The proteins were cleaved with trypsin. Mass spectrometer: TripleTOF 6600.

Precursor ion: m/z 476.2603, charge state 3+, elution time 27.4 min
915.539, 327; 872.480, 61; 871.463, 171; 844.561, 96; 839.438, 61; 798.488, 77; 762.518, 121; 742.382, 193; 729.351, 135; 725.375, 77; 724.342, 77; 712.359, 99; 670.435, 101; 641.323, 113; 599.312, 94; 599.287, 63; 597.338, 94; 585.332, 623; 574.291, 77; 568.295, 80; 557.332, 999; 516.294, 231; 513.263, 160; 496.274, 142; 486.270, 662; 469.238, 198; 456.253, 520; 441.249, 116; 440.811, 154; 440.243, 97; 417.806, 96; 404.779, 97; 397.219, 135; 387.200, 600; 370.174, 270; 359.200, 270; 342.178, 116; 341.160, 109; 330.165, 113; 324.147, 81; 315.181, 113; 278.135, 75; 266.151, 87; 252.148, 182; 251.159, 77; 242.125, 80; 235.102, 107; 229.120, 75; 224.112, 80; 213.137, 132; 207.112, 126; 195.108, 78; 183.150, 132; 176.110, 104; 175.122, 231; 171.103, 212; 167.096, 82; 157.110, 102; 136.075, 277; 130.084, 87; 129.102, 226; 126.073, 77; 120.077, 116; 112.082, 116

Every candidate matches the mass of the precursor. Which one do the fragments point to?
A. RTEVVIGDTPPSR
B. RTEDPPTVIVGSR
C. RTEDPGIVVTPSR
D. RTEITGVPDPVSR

Candidate A. Number of matched b and y ions: 7 for A, 3 for B, 4 for C and 2 for D.

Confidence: 0.99
Ions assigned: y1 = 175.122, y3 = 359.200, y4 = 456.253, y7 = 729.351, b3 = 387.200, b4 = 486.270, b5 = 585.332, y3-NH3 = 342.178, y3-H2O++ = 171.103, b3-NH3 = 370.174, b4-NH3 = 469.238, int. TEV = 330.165